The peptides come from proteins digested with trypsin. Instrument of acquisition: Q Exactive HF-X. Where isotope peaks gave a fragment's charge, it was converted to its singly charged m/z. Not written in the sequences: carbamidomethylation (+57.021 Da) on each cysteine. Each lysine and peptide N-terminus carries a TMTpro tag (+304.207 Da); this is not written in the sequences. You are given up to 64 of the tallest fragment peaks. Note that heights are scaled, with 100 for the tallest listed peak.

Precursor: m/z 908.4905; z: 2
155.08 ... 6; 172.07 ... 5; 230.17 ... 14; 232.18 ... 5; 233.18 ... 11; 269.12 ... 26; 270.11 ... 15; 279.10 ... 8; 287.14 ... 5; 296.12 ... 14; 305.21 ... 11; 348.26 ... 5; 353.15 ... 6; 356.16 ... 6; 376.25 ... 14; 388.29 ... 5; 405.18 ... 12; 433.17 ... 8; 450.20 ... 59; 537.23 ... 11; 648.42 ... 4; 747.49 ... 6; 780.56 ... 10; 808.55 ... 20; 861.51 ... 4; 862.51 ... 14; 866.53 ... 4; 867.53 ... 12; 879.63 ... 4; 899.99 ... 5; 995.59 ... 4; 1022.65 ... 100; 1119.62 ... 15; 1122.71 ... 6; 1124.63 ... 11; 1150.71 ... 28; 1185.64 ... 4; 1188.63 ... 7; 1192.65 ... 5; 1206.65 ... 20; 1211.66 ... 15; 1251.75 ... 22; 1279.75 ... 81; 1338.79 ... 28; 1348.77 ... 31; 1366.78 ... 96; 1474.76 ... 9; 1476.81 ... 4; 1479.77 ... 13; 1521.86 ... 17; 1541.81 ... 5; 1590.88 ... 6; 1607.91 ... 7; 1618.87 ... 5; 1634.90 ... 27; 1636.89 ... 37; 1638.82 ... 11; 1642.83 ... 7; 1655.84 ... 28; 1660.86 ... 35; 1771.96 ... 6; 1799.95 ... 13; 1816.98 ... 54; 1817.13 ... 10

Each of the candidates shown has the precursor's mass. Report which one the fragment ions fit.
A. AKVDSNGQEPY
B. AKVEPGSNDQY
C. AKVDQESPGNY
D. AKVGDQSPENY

C, peptide AKVDQESPGNY. b and y ions with a match: 4 for A, 3 for B, 11 for C and 4 for D.

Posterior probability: 99%
Peak labels: b(4) at 1022.65, b(7) at 1366.78, b(6) at 1279.75, y(4) at 450.20, b(7)-H2O at 1348.77, a(7) at 1338.79, b(5) at 1150.71, b(10) at 1634.90, internal PGN at 269.12, a(6) at 1251.75, b(2) at 808.55, b(1) at 376.25, y(2) at 296.12, y(5) at 537.23, tag ion at 305.21, a(2) at 780.56, y(2)-NH3 at 279.10, y(4)-NH3 at 433.17, y(3) at 353.15, internal PG at 155.08, a(5) at 1122.71, internal SPGN at 356.16, a(1) at 348.26, internal GN at 172.07, a(3) at 879.63